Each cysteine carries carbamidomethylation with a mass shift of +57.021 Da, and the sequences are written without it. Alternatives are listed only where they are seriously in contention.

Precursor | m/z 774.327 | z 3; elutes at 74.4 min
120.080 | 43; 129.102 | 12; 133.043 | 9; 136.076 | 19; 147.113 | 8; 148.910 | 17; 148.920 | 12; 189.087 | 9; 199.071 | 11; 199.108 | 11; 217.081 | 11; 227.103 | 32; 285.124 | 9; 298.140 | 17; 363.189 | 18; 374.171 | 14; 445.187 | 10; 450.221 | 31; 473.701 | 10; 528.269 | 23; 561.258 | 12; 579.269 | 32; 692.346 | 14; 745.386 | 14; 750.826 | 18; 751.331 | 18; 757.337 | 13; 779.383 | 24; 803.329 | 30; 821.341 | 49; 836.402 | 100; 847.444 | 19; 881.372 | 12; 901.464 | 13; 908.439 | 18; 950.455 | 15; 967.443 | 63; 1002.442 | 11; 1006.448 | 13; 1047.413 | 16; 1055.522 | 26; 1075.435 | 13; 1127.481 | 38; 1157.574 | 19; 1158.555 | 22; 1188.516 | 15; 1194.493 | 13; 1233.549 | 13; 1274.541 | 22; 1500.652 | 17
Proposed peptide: DTVEM[+15.9949]TGAPEFCMGSIESSEK
Estimated confidence: 0.99
Mods: oxidation on M5
Intensity explained: 69%
Cleavages seen: 13 of 20
From protein: Inositol polyphosphate-related phosphatase domain-containing protein (TGME49_202200, S8GNW3)
Neutral mass: 2319.959 Da
Peak assignments:
120.080: immonium F
129.102: y1-H2O
133.043: immonium C(cam)
147.113: y1
189.087: a2
199.071: b2-H2O
199.108: int PE-CO
217.081: b2
227.103: int PE
298.140: b3-H2O
363.189: y3
374.171: int PEF
445.187: b4
450.221: y4
561.258: y5-H2O
579.269: y5
692.346: y6
750.826: y13(2+)
751.331: y13(2+) 13C
757.337: b8-CH4SO
779.383: y7
803.329: b8-H2O
821.341: b8
836.402: y8
967.443: y9
1047.413: b10
1127.481: y10
1194.493: b11
1274.541: y11
1500.652: y13

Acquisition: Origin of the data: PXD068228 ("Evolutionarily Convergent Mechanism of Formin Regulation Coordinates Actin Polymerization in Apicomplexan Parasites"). Source organism: Toxoplasma gondii ME49. Experimental condition: strain: ME49; extract: in-gel tryptic digest. Digested with trypsin. The experiment used Orbitrap Eclipse as its mass spectrometer.